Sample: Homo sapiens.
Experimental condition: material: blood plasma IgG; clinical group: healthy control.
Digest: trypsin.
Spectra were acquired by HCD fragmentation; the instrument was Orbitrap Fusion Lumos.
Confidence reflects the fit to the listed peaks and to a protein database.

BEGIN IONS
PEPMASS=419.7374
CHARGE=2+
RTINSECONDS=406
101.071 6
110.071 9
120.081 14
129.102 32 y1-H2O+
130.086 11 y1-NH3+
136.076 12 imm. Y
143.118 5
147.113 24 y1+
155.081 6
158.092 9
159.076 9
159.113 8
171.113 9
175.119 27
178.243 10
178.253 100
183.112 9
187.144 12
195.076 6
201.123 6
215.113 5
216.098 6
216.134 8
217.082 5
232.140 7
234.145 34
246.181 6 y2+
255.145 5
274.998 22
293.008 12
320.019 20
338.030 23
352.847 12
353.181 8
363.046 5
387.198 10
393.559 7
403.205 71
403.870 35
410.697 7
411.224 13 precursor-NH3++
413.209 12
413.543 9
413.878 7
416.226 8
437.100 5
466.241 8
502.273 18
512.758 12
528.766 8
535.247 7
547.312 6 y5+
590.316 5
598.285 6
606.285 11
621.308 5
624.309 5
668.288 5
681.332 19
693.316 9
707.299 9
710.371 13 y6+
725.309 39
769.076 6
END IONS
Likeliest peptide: KYAETVK
P(correct): 60%
Alternatives: n/a